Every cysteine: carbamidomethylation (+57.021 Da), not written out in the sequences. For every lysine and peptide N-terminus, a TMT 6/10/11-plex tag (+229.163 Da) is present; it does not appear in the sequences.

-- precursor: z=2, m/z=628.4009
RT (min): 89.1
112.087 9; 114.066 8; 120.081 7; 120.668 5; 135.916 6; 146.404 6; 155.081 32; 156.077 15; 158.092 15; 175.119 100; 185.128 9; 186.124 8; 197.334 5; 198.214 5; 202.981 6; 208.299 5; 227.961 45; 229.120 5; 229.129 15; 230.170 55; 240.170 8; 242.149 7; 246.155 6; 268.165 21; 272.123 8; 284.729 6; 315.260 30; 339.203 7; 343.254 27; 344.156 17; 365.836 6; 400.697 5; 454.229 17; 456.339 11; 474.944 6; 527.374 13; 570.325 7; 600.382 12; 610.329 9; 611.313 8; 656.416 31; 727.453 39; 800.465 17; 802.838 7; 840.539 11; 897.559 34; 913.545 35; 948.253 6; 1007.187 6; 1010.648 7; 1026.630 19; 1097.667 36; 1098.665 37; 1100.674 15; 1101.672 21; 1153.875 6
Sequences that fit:
* LLAEAIGLAR [high, 99%]
Elemental formula: C54[13C]4H103N14[15N]O15; Mass error: +0.8 ppm; Bonds covered: 9 of 9; Residues whose order the peaks leave open: none
Matched peaks:
112.087 9 immonium R-NH3; 114.066 8 unassigned; 120.081 7 unassigned; 120.668 5 unassigned; 135.916 6 unassigned; 146.404 6 unassigned; 155.081 32 unassigned; 156.077 15 unassigned; 158.092 15 y1-NH3+; 175.119 100 y1+; 185.128 9 int(LA); 186.124 8 unassigned; 197.334 5 unassigned; 198.214 5 unassigned; 202.981 6 unassigned; 208.299 5 unassigned; 227.961 45 unassigned; 229.120 5 unassigned; 229.129 15 y2-NH3+; 230.170 55 whole tag; 240.170 8 unassigned; 242.149 7 int(AIG); 246.155 6 y2+; 268.165 21 unassigned; 272.123 8 int(AEA); 284.729 6 unassigned; 315.260 30 a1+; 339.203 7 unassigned; 343.254 27 b1+; 344.156 17 unassigned; 365.836 6 unassigned; 400.697 5 unassigned; 454.229 17 unassigned; 456.339 11 b2+; 474.944 6 unassigned; 527.374 13 b3+; 570.325 7 unassigned; 600.382 12 y6+; 610.329 9 unassigned; 611.313 8 unassigned; 656.416 31 b4+; 727.453 39 b5+; 800.465 17 y8+; 802.838 7 unassigned; 840.539 11 b6+; 897.559 34 b7+; 913.545 35 y9+; 948.253 6 unassigned; 1007.187 6 unassigned; 1010.648 7 b8+; 1026.630 19 unassigned; 1097.667 36 unassigned; 1098.665 37 unassigned; 1100.674 15 unassigned; 1101.672 21 unassigned; 1153.875 6 unassigned

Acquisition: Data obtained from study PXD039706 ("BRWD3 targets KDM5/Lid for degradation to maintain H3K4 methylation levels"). The sample originates from Drosophila melanogaster. Recorded for this sample: material: embryos; time: 18-24 h after egg laying; extract: anti-HA immunoprecipitation; mixed conditions: BRWD3-HA IP and Oregon-R control IP, 3 replicates each. The proteins were cleaved with trypsin. Acquired on Orbitrap Fusion with HCD.